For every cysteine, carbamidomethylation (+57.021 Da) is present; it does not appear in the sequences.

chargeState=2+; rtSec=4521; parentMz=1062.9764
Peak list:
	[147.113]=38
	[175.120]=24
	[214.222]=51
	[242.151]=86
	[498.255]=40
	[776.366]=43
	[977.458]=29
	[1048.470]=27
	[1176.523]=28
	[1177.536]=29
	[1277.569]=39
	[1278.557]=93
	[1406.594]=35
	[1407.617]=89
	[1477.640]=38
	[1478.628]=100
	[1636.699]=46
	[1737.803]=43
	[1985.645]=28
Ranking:
- LSGMTGTAETEAAEFMSTYK (confidence 0.45)
- LAGM[Oxidation]TGTAETEAAEFMSTYK (confidence 0.45)
Neutral mass: 2123.938 Da
Fragment ions (first sequence): 147.113 (y1+); 498.255 (y4+); 776.366 (y6+); 1176.523 (y10+); 1277.569 (y11+); 1406.594 (y12+); 1477.640 (y13+); 1478.628 (b15-H2O+)

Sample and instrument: Taxon: Microbacterium sp. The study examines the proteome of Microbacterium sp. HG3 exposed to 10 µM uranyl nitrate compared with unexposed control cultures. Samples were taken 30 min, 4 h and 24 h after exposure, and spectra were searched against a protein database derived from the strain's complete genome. Recorded for this sample: strain: HG3. Protease for the digest: trypsin. These spectra were measured on Q Exactive HF.